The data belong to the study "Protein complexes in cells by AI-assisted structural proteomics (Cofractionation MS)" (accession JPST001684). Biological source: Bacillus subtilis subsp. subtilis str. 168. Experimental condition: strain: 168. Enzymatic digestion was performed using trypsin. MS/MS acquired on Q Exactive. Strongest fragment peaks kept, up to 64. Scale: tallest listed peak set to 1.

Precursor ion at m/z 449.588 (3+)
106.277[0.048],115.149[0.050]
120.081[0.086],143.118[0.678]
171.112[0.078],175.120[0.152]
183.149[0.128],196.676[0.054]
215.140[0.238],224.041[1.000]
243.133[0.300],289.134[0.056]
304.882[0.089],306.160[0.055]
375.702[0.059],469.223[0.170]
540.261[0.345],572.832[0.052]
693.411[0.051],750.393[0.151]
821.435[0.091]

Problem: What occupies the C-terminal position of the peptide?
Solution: R = arginine.

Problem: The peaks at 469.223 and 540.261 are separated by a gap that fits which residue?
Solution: The match is alanine (A): gap 71.038, residue mass 71.037.

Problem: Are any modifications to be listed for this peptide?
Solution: The answer is no.

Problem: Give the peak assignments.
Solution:
175.120 y1 +R
306.160 y2 +M
469.223 y3 +Y
540.261 y4 +A
750.393 y6 +PL
375.702 y6^2
821.435 y7 +A
171.112 b2 +GI
289.134 y2-NH3
143.118 a2
215.140 int. IE-CO
243.133 int. IE

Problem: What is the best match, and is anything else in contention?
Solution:
* GIIEIAPLAYMR | near certain

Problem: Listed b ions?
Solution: b2.